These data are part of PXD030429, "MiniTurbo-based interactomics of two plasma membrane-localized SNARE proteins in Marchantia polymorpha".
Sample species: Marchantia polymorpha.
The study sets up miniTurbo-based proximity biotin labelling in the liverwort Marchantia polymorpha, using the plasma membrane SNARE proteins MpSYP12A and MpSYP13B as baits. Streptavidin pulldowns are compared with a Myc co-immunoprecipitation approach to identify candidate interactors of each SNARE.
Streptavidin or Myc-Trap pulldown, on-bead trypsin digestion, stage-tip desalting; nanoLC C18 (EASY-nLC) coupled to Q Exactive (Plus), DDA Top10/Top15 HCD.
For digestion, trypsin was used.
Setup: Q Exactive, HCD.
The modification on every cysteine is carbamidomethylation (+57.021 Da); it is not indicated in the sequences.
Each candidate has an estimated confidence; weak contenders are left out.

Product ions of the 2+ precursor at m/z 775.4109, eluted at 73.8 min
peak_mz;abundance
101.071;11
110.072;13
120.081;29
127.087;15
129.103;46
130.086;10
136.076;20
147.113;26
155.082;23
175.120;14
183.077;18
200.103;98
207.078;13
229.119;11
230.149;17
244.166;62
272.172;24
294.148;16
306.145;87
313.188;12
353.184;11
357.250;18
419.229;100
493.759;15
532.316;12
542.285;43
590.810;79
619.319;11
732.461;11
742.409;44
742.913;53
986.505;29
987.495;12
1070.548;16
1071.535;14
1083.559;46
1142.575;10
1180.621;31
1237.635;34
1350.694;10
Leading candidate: AQIGPPPGFENGIPR - secure
Elemental formula: C70H108N20O20; Calculated monoisotopic mass: 1548.8049 Da; Mass error: +1.5 ppm; Explained intensity: 47%; Measured neutral mass: 1548.807 Da; Order not shown by the fragments: A1-Q2, P7-I13
Matched peaks: 200.103 is b2, 590.810 is y11 2+, 1083.559 is y10, 542.285 is y10 2+, 1237.635 is y12, 1180.621 is y11, 120.081 is F immonium, 986.505 is y9, 272.172 is y2, 155.082 is GP internal, 183.077 is b2-NH3, 493.759 is y9 2+, 127.087 is GP-CO internal, 175.120 is y1, 313.188 is b3, 101.071 is Q immonium, 353.184 is b4-NH3, 619.319 is y12 2+